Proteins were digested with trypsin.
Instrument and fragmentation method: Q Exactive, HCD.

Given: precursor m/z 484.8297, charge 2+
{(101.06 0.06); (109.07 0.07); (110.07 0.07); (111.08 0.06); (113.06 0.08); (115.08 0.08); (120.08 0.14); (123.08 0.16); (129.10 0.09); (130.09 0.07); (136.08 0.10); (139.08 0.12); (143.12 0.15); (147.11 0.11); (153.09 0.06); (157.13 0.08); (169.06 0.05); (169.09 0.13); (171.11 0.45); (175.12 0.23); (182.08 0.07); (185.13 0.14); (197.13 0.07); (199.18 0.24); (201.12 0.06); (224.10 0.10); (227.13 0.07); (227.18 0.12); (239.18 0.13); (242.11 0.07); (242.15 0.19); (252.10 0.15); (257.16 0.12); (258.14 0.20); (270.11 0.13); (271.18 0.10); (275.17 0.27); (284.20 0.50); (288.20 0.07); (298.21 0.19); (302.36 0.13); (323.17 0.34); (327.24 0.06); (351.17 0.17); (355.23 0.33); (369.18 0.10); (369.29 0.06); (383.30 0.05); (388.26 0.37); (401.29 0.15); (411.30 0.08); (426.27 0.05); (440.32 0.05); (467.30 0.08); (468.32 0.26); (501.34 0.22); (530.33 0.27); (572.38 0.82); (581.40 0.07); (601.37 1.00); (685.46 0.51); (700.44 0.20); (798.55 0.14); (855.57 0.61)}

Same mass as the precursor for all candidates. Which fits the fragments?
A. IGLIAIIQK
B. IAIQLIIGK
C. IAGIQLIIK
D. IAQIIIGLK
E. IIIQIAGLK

Answer A: IGLIAIIQK. Match counts for b and y ions: 12 for A, 5 for B, 5 for C, 4 for D and 7 for E.

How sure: 0.99
What each peak is: y(1)-H2O = 129.10; y(1)-NH3 = 130.09; a(2) = 143.12; y(1) = 147.11; IA-CO internal = 157.13; b(2) = 171.11; IA internal = 185.13; LI-CO internal = 199.18; LI internal = 227.18; IQ internal = 242.15; y(2)-H2O = 257.16; y(2)-NH3 = 258.14; y(2) = 275.17; b(3) = 284.20; LIA internal = 298.21; IIQ internal = 355.23; y(3) = 388.26; LIAI internal = 411.30; AIIQ internal = 426.27; a(5) = 440.32; b(5) = 468.32; y(4) = 501.34; y(5) = 572.38; b(6) = 581.40; y(6) = 685.46; y(7) = 798.55; y(8) = 855.57